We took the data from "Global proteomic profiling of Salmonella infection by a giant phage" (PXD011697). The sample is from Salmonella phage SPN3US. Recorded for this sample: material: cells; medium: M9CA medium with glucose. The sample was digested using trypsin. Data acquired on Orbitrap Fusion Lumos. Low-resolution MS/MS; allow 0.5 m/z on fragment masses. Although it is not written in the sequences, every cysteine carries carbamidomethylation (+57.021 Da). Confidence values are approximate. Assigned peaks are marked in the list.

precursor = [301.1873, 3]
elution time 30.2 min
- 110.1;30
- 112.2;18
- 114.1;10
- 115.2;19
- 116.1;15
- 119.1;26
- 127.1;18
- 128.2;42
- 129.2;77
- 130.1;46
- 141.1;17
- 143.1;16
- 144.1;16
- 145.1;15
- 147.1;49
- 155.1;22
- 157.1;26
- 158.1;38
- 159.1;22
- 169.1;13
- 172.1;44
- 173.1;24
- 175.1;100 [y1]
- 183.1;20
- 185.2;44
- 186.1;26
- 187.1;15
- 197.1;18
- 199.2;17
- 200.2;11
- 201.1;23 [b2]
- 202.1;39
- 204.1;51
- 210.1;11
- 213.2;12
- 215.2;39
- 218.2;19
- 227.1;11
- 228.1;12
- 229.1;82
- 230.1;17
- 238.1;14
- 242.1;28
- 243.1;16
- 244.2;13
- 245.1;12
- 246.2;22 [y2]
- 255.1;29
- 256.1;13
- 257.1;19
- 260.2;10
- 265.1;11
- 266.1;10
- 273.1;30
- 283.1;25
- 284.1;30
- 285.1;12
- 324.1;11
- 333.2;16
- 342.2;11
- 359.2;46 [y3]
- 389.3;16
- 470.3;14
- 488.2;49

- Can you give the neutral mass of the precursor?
  M = (m/z − 1.00728) × 3 = 900.540 Da.

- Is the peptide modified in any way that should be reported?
  None to report.

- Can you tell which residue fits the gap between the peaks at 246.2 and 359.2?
  Observed 113.0, residue mass 113.1, matched to leucine or isoleucine (L/I).

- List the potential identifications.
  EATLKIAR
Confidence in the match: probable
Next best: KITLQNGK (unlikely)

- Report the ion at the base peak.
  That's y1 at m/z 175.1, in other words the last residue (R), charge 1+.

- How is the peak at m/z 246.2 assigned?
  That's y2 at m/z 246.2, in other words the last 2 residues (AR), charge 1+.

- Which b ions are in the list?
  b2.